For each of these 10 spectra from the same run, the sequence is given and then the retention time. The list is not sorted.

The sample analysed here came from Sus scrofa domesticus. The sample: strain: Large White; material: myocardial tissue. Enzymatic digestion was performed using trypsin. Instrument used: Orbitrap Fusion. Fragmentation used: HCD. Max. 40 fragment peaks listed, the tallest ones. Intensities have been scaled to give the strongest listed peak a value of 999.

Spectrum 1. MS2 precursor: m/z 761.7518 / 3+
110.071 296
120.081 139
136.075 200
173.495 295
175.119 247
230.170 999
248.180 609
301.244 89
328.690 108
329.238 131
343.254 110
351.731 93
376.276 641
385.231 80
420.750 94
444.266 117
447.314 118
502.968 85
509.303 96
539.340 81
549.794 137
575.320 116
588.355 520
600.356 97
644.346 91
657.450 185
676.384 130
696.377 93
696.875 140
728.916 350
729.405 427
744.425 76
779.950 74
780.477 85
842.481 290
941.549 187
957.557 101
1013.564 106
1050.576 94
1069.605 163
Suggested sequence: [TMT6plex]-AAHFLAEEVEPALGNEK[TMT6plex] - 90%
Annotated peaks:
110.071 → H immonium
120.081 → F immonium
230.170 → whole tag
328.690 → b4++
376.276 → y1
385.231 → b5++
420.750 → b6++
509.303 → b3
549.794 → b8++
676.384 → y4
957.557 → y7
Likely co-fragmented peptide: [TMT6plex]-ELQELVQYPVEHPDK[TMT6plex], charge 3, m/z 761.42; its peaks: y3 588.355, b3 600.356, b5 842.481, b6 941.549, y7 1050.576, b7 1069.605
Elution time: 123.9 minutes

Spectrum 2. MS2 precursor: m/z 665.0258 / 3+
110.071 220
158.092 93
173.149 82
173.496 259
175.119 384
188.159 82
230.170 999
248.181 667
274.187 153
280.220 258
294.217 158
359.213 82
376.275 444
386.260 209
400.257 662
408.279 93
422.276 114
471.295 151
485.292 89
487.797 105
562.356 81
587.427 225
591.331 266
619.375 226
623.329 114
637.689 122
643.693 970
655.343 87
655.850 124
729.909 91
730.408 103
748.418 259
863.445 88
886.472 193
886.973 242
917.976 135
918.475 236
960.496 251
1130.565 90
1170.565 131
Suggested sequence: [TMT6plex]-K[TMT6plex]PDM[Oxidation]SPDEGWK[TMT6plex] - 99%
Annotated peaks:
230.170 → whole tag
294.217 → b1++
376.275 → y1
400.257 → b3++
562.356 → y2
587.427 → b1
619.375 → y3
623.329 → b7++
643.693 → p-CH4SO+++
730.408 → y4-H2O
748.418 → y4
863.445 → y5
960.496 → y6
1130.565 → y8-CH4SO
Elution time: 56.9 minutes

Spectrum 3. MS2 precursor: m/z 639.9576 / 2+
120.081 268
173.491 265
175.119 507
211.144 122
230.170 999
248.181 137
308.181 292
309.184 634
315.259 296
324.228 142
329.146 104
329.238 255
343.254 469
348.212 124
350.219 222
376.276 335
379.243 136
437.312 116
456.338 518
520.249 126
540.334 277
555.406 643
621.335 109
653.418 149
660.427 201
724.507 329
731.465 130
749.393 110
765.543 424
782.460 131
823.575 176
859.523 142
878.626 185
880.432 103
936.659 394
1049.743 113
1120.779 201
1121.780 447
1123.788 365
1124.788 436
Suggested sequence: [TMT6plex]-ILVPLILLR - 99%
Annotated peaks:
175.119 → y1
230.170 → whole tag
315.259 → a1
324.228 → PLI internal
343.254 → b1
437.312 → PLIL internal
456.338 → b2
555.406 → b3
724.507 → y6
765.543 → b5
823.575 → y7
878.626 → b6
936.659 → y8
Elution time: 268.5 minutes

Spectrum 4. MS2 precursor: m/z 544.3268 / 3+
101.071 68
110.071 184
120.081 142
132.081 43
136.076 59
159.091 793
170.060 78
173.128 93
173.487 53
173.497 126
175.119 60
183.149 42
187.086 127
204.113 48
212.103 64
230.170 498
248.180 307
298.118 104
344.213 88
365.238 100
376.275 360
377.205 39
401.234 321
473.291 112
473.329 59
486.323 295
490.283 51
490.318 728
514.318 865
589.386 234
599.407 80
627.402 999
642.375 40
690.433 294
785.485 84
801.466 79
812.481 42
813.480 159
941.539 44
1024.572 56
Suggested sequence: [TMT6plex]-NGILWQTVNK[TMT6plex] - 99%
Annotated peaks:
101.071 → Q immonium
159.091 → W immonium
230.170 → whole tag
344.213 → b1
376.275 → y1
401.234 → b2
473.291 → y2-NH3
486.323 → a3
490.318 → y2
514.318 → b3
589.386 → y3
599.407 → a4
627.402 → b4
690.433 → y4
785.485 → a5
801.466 → y5-NH3
813.480 → b5
941.539 → b6
1024.572 → b7-H2O
Elution time: 121.4 minutes

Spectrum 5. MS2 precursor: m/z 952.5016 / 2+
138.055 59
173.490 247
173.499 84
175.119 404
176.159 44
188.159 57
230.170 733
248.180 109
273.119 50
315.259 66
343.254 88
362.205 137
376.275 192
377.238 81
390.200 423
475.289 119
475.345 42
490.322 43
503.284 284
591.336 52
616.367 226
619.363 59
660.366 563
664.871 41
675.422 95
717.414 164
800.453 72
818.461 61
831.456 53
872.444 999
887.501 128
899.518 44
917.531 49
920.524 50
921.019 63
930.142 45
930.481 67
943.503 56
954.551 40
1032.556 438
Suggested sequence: [TMT6plex]-C[Carbamidomethyl]ILTTVDPDTGVIDR - 99%
Annotated peaks:
175.119 → y1
230.170 → whole tag
273.119 → y2-NH3
362.205 → a1
390.200 → b1
475.289 → a2
503.284 → b2
616.367 → b3
660.366 → y6
717.414 → b4
800.453 → b5-H2O
818.461 → b5
872.444 → y8
899.518 → b6-H2O
917.531 → b6
943.503 → p-H2O++
1032.556 → b7
Elution time: 141.7 minutes

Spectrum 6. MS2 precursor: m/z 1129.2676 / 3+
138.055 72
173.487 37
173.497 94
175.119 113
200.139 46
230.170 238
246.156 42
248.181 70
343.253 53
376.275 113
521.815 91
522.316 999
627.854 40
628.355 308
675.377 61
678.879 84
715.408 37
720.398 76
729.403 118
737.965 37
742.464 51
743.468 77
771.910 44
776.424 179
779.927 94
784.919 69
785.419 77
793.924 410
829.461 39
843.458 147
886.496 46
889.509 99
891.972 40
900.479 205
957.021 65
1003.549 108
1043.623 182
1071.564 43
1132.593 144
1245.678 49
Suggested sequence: [TMT6plex]-IK[TMT6plex]NNDPDTTEVNLNNIENITSQTLAR - 99%
Annotated peaks:
175.119 → y1
230.170 → whole tag
246.156 → y2
343.253 → b1
522.316 → b5++
628.355 → b7++
675.377 → y6
678.879 → b8++
720.398 → b9-H2O++
729.403 → b9++
776.424 → y7
784.919 → b10-H2O++
785.419 → b10-H2O++ 13C
793.924 → b10++
843.458 → b11++
889.509 → y8
891.972 → b12-NH3++
900.479 → b12++
957.021 → b13++
1003.549 → y9
1043.623 → b5
1132.593 → y10
1245.678 → y11
Elution time: 171.8 minutes

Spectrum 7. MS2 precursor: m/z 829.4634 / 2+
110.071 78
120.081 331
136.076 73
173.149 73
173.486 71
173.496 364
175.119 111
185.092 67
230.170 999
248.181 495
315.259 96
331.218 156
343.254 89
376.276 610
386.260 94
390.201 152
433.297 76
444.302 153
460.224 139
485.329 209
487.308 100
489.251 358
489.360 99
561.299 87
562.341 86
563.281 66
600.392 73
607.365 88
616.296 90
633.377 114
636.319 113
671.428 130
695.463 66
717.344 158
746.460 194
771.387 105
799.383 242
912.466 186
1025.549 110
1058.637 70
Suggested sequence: [TMT6plex]-SGDFYILAADK[TMT6plex] - 99%
Annotated peaks:
120.081 → F immonium
136.076 → Y immonium
230.170 → whole tag
376.276 → y1
489.251 → b3
562.341 → y3
633.377 → y4
636.319 → b4
746.460 → y5
771.387 → a5
799.383 → b5
912.466 → b6
1025.549 → b7
Elution time: 144.8 minutes

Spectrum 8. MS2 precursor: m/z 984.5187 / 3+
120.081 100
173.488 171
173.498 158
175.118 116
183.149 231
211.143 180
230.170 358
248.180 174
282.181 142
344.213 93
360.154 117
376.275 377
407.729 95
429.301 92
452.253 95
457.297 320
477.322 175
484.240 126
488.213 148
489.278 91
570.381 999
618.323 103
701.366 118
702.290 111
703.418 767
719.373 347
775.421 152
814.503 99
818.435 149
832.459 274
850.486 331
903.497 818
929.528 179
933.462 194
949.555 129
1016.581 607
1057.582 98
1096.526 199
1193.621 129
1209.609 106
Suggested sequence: [TMT6plex]-NIIPFDQMTIEDLNEVFPETK[TMT6plex] - 99%
Annotated peaks:
120.081 → F immonium
183.149 → IP-CO internal
211.143 → IP internal
230.170 → whole tag
344.213 → b1
360.154 → PFD internal
376.275 → y1
429.301 → a2
457.297 → b2
477.322 → y2
488.213 → PFDQ internal
570.381 → b3
703.418 → y4
814.503 → b5
850.486 → y5
929.528 → b6
949.555 → y6
1057.582 → b7
Likely co-fragmented peptide: [TMT6plex]-GTETTLALPIASDLELYDVTENSLR, charge 3, m/z 984.18; its peaks: y1 175.118, y4 489.278, y5 618.323, b5 719.373, y7 818.435, b6 832.459, b7 903.497, y8 933.462, b8 1016.581, y9 1096.526, y10 1209.609
Elution time: 277.3 minutes

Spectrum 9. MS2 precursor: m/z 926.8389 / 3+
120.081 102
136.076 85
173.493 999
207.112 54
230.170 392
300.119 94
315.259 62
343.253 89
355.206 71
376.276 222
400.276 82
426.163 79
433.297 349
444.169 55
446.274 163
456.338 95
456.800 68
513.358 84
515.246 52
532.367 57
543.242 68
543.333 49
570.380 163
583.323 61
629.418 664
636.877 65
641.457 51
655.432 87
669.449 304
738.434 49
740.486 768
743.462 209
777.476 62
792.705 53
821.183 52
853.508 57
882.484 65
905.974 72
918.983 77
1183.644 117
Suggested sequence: [TMT6plex]-IINVAPSDSGVYSFEVQNPVGK[TMT6plex] - 99%
Annotated peaks:
120.081 → F immonium
136.076 → Y immonium
230.170 → whole tag
300.119 → PSD internal
315.259 → a1
343.253 → b1
376.276 → y1
433.297 → y2
444.169 → PSDSG internal
456.338 → b2
532.367 → y3
543.242 → PSDSGV internal
570.380 → b3
629.418 → y4
641.457 → a4
669.449 → b4
740.486 → b5
743.462 → y5
1183.644 → b10
Elution time: 208.8 minutes

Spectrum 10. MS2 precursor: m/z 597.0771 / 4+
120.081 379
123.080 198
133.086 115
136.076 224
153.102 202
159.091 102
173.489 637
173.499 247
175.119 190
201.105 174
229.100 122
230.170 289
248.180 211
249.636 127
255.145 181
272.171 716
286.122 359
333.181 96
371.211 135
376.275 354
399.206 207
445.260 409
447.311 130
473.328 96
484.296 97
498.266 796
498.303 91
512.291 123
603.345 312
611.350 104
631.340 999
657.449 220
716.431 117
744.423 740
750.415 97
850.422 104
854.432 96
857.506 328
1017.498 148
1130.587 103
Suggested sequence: [TMT6plex]-SAGWIIPMGLLYDQLPEPR - 99%
Annotated peaks:
136.076 → Y immonium
159.091 → W immonium
175.119 → y1
201.105 → PM-CO internal
229.100 → PM internal
230.170 → whole tag
249.636 → y4++
255.145 → y2-NH3
272.171 → y2
286.122 → PMG internal
399.206 → IPMG internal
445.260 → b3
498.266 → y4
512.291 → PMGLL internal
603.345 → a4
611.350 → y5
631.340 → b4
716.431 → a5
744.423 → b5
854.432 → y7
857.506 → b6
1017.498 → y8
1130.587 → y9
Elution time: 299.1 minutes